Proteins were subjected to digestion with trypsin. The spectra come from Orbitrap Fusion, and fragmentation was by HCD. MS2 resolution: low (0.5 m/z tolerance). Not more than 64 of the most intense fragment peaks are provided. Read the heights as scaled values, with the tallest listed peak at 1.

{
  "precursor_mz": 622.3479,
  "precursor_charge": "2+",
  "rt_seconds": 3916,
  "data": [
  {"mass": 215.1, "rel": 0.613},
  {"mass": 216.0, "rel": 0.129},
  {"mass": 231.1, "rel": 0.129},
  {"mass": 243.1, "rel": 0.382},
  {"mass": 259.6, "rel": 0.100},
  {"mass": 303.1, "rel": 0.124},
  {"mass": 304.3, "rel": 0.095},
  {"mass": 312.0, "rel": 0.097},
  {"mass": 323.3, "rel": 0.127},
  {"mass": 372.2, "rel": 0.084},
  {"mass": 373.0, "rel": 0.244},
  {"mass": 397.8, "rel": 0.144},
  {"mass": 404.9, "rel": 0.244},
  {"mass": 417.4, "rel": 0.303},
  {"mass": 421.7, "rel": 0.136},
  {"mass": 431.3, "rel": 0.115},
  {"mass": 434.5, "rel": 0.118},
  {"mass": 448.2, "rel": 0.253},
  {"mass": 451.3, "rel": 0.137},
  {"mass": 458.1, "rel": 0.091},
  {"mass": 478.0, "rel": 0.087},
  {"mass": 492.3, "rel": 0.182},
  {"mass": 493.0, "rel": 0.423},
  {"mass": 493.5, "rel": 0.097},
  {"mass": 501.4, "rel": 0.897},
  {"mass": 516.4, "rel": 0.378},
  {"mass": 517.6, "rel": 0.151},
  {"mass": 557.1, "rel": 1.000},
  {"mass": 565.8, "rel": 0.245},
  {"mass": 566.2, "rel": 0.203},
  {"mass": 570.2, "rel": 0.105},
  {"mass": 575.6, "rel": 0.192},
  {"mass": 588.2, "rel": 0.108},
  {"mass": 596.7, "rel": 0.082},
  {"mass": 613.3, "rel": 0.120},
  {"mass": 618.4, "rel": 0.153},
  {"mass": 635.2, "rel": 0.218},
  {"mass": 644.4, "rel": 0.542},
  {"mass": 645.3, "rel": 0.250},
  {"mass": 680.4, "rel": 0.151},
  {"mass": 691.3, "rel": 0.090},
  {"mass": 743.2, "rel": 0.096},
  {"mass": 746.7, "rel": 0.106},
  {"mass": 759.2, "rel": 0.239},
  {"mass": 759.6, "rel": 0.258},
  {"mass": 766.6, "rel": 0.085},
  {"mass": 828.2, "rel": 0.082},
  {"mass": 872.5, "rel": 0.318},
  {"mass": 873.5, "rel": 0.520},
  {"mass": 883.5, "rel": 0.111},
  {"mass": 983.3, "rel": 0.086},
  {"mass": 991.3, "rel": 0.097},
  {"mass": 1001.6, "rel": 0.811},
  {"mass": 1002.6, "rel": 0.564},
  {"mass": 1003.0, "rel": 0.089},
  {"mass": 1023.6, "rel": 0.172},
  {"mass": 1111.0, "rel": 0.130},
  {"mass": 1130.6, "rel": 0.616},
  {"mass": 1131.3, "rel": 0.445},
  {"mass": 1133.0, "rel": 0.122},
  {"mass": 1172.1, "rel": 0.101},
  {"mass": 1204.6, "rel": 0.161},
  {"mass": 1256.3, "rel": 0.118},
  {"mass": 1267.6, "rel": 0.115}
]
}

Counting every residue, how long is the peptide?
10 residues in total.

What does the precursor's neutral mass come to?
1242.681 Da, calculated as (m/z − 1.00728) × 2.

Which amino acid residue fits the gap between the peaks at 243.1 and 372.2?
Gap 129.1: glutamate (E), residue mass 129.0.

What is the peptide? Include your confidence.
IEELDKVIER
Confidence in the match: firm
Could also be: none found

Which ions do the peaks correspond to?
y8 2+ (501.4), y8 (1001.6), y9 (1130.6), a2 (215.1), y8 iso1 (1002.6), y5 (644.4), b2 (243.1), y4 (516.4), y7 (872.5), y3 (417.4), y6 (759.6), y5 iso1 (645.3), y9 2+ (565.8), prec-H2O 2+ (613.3), b3 (372.2)